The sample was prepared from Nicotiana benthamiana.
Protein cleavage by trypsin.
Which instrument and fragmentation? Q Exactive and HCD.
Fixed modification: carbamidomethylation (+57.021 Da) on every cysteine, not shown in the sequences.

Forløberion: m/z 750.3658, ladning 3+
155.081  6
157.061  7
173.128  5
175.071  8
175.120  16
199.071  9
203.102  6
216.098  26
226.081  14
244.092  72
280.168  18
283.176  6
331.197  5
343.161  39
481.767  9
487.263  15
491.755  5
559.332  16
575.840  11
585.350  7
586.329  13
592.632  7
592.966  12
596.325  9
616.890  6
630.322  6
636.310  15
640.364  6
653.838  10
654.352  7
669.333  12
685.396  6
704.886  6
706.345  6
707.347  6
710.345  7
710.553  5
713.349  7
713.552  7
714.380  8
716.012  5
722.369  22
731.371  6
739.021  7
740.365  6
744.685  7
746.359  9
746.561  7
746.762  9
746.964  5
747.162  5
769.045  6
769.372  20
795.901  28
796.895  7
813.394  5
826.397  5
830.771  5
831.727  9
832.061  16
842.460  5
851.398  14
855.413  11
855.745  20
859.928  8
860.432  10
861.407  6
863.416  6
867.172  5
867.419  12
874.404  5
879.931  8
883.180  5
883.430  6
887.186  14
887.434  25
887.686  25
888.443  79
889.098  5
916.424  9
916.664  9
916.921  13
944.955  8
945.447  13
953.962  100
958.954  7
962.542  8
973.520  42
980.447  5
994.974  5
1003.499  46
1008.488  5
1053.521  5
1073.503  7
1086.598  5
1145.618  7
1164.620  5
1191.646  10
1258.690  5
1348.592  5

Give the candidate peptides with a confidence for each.
NEVMGQFHDALYLGDVRER
Certainty: 0.99

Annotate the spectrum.
y1 at 175.120 | a2 at 216.098 | b2-H2O at 226.081 | b2 at 244.092 | y4^2+ at 280.168 | b3 at 343.161 | y4 at 559.332 | y10^2+ at 596.325 | y16^3+ at 636.310 | y11^2+ at 653.838 | y17^3+ at 669.333 | y12^2+ at 722.369 | y6 at 731.371 | precursor-NH3^3+ at 744.685 | y13^2+ at 795.901 | y14^2+ at 859.928 | y14^2+ iso1 at 860.432 | y15-NH3^2+ at 879.931 | y15^2+ at 888.443 | y16-H2O^2+ at 944.955 | y16-NH3^2+ at 945.447 | y16^2+ at 953.962 | y17-NH3^2+ at 994.974 | y17^2+ at 1003.499 | y10 at 1191.646